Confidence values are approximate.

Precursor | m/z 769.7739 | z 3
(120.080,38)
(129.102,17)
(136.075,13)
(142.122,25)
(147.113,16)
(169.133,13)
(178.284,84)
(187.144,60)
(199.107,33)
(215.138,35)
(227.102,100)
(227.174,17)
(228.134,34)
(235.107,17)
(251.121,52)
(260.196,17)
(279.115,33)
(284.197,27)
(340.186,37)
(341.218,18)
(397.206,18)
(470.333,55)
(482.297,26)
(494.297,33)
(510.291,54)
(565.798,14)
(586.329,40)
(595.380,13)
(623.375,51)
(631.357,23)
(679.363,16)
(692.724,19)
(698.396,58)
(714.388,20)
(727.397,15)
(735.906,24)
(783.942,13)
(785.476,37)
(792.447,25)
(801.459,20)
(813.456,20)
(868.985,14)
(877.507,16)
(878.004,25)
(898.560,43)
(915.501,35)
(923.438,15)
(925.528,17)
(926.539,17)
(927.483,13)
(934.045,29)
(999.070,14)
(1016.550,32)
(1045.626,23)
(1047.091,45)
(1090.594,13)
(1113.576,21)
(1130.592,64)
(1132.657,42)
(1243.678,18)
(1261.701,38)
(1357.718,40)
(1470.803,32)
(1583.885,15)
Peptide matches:
1. LTPELGLILNLNTNGLHSFLK	99%
Modified residues: none
Calculated mass: 2306.2998 Da
Precursor mass error: +0.0 ppm
Share of listed intensity explained: 54%
Bond coverage: 15 of 20
Taxon: Homo sapiens
Neutral mass: 2306.300 Da
Residues the ladder does not order: L1-T2, P3-E4, G6-L7, G15-L16, S18-F19
Annotated peaks:
* 1130.59 = y10
* 187.14 = a2
* 698.40 = y19+++
* 510.29 = int. PELGL
* 623.38 = int. PELGLI
* 1047.09 = y19++
* 1357.72 = y12
* 120.08 = immonium F
* 340.19 = int. PEL
* 915.50 = y8
* 215.14 = b2
* 494.30 = y4
* 1470.80 = y13
* 1016.55 = y9
* 934.05 = y17++
* 284.20 = a3
* 878.00 = y16++ isotope
* 792.45 = y14++
* 735.91 = y13++
* 631.36 = y5
* 1113.58 = y10-NH3
* 801.46 = y7
* 341.22 = int. ILN
* 397.21 = int. PELG
* 1243.68 = y11
* 129.10 = y1-H2O
* 260.20 = y2
* 925.53 = y17-NH3++
* 147.11 = y1
* 679.36 = y12++
* 877.51 = y16++
* 727.40 = y13-NH3++
* 1583.89 = y14
* 565.80 = y10++
* 868.99 = y16-NH3++

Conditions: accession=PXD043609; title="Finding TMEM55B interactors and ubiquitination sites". The sample originates from Homo sapiens. Recorded for this sample: strain: U2OS; material: cells; genotype: overexpression of TMEM55B-GFP; extract: GFP immunoprecipitation, gel bands. Digest: trypsin. Which instrument and fragmentation? Orbitrap Fusion Lumos and HCD.